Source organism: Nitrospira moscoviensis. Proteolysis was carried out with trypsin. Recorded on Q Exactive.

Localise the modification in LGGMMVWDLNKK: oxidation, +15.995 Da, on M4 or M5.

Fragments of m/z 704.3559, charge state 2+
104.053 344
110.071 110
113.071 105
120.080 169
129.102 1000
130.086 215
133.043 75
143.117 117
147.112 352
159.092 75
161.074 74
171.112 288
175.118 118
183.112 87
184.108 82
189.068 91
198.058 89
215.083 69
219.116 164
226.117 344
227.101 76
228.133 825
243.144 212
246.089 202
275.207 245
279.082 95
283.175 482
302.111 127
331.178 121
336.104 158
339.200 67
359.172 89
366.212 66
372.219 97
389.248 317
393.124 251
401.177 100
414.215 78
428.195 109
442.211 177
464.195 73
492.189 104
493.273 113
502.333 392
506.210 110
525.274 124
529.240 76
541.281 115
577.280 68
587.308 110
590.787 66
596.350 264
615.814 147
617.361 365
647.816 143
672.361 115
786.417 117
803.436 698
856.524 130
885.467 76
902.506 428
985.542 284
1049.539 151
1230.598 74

The modification must be on M5, not on M4, to fit b4 at 359.172, y8++ at 525.274 and y8 at 1049.539. The residue carrying it is M5: LGGMM(+15.99)VWDLNKK.

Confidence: 99%
Annotated peaks:
129.10	y1-H2O
228.13	b3
803.44	y6
902.51	y7
502.33	y4
617.36	y5
147.11	y1
104.05	imm M
389.25	y3
171.11	b2
985.54	y8-CH4SO
393.12	GGMM(+15.99) internal
275.21	y2
130.09	y1-NH3
243.14	NK internal
246.09	GGM internal
442.21	b5-CH4SO
336.10	GMM(+15.99) internal
1049.54	y8
615.81	y11-CH4SO++
647.82	y11++
302.11	WD internal
525.27	y8++
331.18	a4
143.12	a2
786.42	y6-NH3
672.36	prec-CH4SO++
541.28	b6-CH4SO
493.27	y8-CH4SO++
506.21	b5
401.18	VWD internal
372.22	y3-NH3
279.08	MM(+15.99) internal
189.07	GM internal
359.17	b4
529.24	WDLN internal
159.09	imm W
161.07	GM-CO internal
590.79	y9++